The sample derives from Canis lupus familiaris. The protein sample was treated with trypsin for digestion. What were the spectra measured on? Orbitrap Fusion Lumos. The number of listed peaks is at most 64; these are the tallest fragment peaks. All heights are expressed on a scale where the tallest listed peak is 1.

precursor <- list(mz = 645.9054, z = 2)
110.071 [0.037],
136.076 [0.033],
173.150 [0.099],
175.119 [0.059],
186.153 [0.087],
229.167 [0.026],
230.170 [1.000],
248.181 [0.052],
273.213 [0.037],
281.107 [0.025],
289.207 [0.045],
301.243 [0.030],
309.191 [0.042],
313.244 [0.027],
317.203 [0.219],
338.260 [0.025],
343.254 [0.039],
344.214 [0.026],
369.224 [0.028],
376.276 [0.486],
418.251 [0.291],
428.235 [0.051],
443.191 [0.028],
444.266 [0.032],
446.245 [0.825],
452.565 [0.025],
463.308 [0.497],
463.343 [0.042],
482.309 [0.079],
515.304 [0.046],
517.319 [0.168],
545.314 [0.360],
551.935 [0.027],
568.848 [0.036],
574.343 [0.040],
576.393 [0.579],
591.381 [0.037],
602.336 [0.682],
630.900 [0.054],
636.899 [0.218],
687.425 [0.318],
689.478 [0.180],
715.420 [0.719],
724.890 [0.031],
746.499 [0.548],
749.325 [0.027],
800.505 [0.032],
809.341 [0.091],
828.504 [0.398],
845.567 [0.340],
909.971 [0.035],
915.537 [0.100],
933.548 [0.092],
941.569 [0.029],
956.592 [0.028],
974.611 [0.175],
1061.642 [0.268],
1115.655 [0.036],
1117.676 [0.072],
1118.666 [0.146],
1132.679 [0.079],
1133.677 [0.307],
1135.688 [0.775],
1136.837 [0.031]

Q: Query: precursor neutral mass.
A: 1289.796 Da, from (m/z − 1.00728) × 2.

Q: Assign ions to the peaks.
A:
| m/z | ion |
|---|---|
| 376.28 | y1 |
| 463.31 | y2 |
| 576.39 | y3 |
| 689.48 | y4 |
| 746.50 | y5 |
| 845.57 | y6 |
| 974.61 | y7 |
| 317.20 | b1 |
| 446.25 | b2 |
| 545.31 | b3 |
| 602.34 | b4 |
| 715.42 | b5 |
| 828.50 | b6 |
| 915.54 | b7 |
| 956.59 | y7-H2O |
| 428.24 | b2-H2O |
| 289.21 | a1 |
| 418.25 | a2 |
| 517.32 | a3 |
| 574.34 | a4 |
| 687.43 | a5 |
| 800.51 | a6 |
| 636.90 | precursor-H2O 2+ |
| 230.17 | tag ion |

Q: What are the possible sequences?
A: [TMT6plex]-SEVGIISK[TMT6plex]
Chance of being right: 0.99
Alternative assignments: none

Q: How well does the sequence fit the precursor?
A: Theory gives m/z 645.9053; the error is then +0.2 ppm.

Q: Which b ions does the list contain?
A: b1, b2, b3, b4, b5, b6 and b7.

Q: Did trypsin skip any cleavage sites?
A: It has none.

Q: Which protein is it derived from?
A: AP-3 complex subunit beta-1 (AP3B1, Q7YRF1), residues 330 to 337.